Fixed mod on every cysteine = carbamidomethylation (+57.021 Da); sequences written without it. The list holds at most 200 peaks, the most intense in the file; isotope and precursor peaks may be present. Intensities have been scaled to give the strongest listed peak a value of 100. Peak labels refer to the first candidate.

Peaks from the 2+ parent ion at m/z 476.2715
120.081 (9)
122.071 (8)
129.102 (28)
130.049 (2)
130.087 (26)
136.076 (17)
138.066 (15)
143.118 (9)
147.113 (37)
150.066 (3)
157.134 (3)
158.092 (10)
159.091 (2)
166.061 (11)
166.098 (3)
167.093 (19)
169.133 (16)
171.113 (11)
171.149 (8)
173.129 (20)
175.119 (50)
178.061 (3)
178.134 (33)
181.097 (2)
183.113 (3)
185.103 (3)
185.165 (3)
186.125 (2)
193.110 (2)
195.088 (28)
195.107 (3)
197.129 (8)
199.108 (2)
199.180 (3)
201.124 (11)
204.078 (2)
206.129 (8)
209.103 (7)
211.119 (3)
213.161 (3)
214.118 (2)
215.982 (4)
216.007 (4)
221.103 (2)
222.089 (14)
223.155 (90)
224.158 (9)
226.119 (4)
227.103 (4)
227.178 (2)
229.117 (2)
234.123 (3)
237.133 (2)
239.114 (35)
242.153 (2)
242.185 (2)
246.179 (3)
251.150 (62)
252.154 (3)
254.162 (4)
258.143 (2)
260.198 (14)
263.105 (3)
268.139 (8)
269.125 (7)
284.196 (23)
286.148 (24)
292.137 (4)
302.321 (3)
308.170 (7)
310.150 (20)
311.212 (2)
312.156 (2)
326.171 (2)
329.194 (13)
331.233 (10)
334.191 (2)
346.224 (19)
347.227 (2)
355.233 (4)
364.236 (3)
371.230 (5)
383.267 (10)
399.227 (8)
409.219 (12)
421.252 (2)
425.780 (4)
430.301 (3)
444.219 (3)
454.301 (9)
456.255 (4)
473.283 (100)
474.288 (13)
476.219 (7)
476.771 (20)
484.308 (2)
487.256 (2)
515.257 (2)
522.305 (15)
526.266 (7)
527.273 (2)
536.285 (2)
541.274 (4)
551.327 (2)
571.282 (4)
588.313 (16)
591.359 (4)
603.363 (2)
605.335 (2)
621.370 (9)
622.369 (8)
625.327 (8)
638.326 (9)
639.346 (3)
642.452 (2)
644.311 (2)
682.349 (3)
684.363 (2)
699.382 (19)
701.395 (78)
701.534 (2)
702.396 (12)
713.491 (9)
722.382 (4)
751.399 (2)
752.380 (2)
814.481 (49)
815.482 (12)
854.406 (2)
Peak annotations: 175.119 is y1 +R, 473.283 is y4 +GIQ, 588.313 is y5 +D, 701.395 is y6 +L, 814.481 is y7 +L, 251.150 is b2 +HL, 364.236 is b3 +L, 536.285 is b5 +DG, 158.092 is y1-NH3, 286.148 is y2-NH3, 456.255 is y4-NH3, 571.282 is y5-NH3, 684.363 is y6-NH3, 399.227 is y7-NH3 2+, 346.224 is b3-H2O, 223.155 is a2, 143.118 is int(GI-CO), 171.113 is int(GI), 199.180 is int(LL-CO), 201.124 is int(LD-CO), 227.178 is int(LL), 229.117 is int(LD), 242.153 is int(IQ), 224.158 is a2 iso1, 252.154 is b2 iso1, 347.227 is b3-H2O iso1, 474.288 is y4 iso1, 702.396 is y6 iso1, 815.482 is y7 iso1
Call: HLLDGIQR (0.99)
Mods: none
Molecular formula: C41H70N14O12
Calculated mass: 950.5298 Da
Error: -1.4 ppm
Explained intensity: 45%
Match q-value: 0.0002
Protein: Cysteine sulfinic acid decarboxylase (Csad, Q9DBE0)
Protein positions: 288-295
Taxon: Mus musculus
Neutral mass: 950.528 Da
Stretches of unproven order: I6-Q7

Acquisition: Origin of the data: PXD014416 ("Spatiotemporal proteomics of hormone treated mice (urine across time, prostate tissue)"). Origin (species): Mus musculus. Conditions of this sample: material: prostate; treatment: untreated; time: 8 weeks. Peptides were produced with trypsin as the protease. The fragmentation method was HCD, and the measurements were made on Q Exactive.